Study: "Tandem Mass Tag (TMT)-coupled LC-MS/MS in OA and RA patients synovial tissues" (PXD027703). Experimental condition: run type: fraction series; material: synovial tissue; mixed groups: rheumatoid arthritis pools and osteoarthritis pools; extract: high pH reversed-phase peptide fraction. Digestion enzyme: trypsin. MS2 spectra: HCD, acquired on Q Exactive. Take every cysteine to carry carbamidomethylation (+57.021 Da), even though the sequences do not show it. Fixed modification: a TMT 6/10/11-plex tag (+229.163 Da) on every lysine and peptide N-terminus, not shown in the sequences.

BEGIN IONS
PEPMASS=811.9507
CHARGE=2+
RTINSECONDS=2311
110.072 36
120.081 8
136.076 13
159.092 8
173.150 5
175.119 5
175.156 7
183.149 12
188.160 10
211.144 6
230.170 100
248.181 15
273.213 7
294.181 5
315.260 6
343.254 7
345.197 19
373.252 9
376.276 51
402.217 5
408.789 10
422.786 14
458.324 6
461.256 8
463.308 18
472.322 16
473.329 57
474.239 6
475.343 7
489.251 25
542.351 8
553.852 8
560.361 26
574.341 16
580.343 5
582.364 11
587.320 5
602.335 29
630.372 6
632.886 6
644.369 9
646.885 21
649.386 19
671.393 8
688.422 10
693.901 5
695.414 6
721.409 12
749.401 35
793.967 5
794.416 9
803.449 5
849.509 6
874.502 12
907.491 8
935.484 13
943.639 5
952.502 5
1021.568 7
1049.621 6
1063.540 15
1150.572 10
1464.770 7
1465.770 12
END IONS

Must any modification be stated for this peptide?
No modification to report.

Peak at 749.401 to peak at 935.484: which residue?
That is a gap of 186.083, so it matches tryptophan (W) (residue mass 186.079).

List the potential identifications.
DGSLFWQSPK [0.99]

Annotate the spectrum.
| m/z | ion |
|---|---|
| 120.081 | immonium F |
| 159.092 | immonium W |
| 230.170 | cleaved tag |
| 345.197 | b_1 |
| 376.276 | y_1 |
| 402.217 | b_2 |
| 461.256 | a_3 |
| 473.329 | y_2 |
| 489.251 | b_3 |
| 542.351 | y_3-H2O |
| 560.361 | y_3 |
| 574.341 | a_4 |
| 602.335 | b_4 |
| 671.393 | y_4-NH3 |
| 688.422 | y_4 |
| 721.409 | a_5 |
| 749.401 | b_5 |
| 874.502 | y_5 |
| 907.491 | a_6 |
| 935.484 | b_6 |
| 1021.568 | y_6 |
| 1063.540 | b_7 |
| 1150.572 | b_8 |

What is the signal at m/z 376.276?
The m/z 376.276 peak is y_1, meaning the last residue (K), charge 1+.